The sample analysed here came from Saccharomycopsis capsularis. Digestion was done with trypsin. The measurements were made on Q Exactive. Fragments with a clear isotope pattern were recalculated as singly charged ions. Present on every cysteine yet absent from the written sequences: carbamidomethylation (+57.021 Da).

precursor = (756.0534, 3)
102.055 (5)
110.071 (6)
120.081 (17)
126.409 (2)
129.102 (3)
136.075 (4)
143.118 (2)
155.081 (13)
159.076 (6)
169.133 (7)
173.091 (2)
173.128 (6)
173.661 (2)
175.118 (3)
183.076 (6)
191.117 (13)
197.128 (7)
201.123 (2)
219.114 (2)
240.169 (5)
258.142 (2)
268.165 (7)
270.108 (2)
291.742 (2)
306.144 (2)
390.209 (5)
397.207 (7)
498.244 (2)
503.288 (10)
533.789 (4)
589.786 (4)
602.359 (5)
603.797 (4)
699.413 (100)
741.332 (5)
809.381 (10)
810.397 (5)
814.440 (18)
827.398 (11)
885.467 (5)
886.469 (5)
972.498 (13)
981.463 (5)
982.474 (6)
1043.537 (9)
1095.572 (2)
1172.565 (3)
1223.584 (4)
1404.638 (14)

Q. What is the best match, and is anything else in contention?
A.
1. AFSPSHTVPGIEASADPVLQSR (secure, 99%)

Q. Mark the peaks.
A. y6 = 699.41 | y7 = 814.44 | imm(F) = 120.08 | y9 = 972.50 | a2 = 191.12 | int. PG = 155.08 | b8 = 827.40 | y4 = 503.29 | b8-18 = 809.38 | y10 = 1043.54 | int. VP-28 = 169.13 | int. PGIE = 397.21 | int. VP = 197.13 | int. PGI = 268.17 | imm(H) = 110.07 | b10 iso1 = 982.47 | int. AS = 159.08 | int. TV-28 = 173.13 | b10 = 981.46 | y8 iso1 = 886.47 | y5 = 602.36 | y8 = 885.47 | imm(E) = 102.06 | y3 = 390.21 | b12 = 1223.58 | y1 = 175.12 | y11 = 1172.57 | b3 = 306.14 | int. TV = 201.12 | b2 = 219.11

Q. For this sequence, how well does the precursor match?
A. With a calculated m/z of 756.0536, the error comes to -0.3 ppm.

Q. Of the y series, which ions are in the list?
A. y1, y3, y4, y5, y6, y7, y8, y9, y10 and y11.

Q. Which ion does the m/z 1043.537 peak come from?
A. mz=1043.537; ion=y10; description=the last 10 residues (ASADPVLQSR), charge 1+